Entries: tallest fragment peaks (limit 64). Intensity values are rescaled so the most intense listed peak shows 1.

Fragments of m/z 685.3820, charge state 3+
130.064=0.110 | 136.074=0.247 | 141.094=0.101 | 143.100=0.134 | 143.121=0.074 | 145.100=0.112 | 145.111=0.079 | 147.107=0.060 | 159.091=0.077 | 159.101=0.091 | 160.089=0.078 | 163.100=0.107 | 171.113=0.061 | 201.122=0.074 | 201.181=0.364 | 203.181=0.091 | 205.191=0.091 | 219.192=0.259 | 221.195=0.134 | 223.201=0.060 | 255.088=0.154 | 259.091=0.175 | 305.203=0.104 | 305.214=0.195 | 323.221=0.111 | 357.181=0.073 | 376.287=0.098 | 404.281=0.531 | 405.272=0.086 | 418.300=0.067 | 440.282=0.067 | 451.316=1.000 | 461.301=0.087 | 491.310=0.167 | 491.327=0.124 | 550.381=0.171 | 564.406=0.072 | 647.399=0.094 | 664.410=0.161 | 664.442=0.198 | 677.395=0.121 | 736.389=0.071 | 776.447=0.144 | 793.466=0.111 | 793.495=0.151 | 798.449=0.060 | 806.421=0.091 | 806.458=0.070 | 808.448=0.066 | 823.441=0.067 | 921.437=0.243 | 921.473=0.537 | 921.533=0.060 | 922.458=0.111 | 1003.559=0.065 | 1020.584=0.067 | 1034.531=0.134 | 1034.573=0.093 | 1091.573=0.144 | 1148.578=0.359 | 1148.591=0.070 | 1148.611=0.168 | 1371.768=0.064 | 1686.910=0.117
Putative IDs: {"[iTRAQ8plex]-VSWEDIGGLENVK[iTRAQ8plex]": "99%"}
Molecular formula: C78[13C]14H148N22[15N]2O28
Monoisotopic mass: 2053.1305 Da
Precursor mass error: -3.1 ppm
Explained intensity: 44%
Backbone bonds with an ion: 12 of 12
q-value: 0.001
Cleavage: one end was not made by the enzyme
Residues whose order the peaks leave open: none
Fragment ions: 159.091 -> imm(W), 171.113 -> internal IG, 305.214 -> cleaved tag, 376.287 -> a1, 404.281 -> b1, 451.316 -> y1, 491.310 -> b2, 550.381 -> y2, 647.399 -> y3-NH3, 664.442 -> y3, 677.395 -> b3, 776.447 -> y4-NH3, 793.466 -> y4, 806.421 -> b4, 921.473 -> b5, 1003.559 -> y7-NH3, 1020.584 -> y7, 1034.531 -> b6, 1091.573 -> b7, 1148.591 -> b8

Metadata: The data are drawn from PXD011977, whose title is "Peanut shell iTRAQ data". The sample derives from Arachis hypogaea. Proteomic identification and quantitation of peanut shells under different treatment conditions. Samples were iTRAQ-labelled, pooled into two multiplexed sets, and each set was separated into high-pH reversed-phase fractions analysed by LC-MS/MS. Recorded for this sample: run type: fraction series; material: shell; extract: high-pH reversed-phase peptide fraction; itraq channels: mixed treatment conditions. The enzyme used for digestion was trypsin. Acquired on TripleTOF 5600.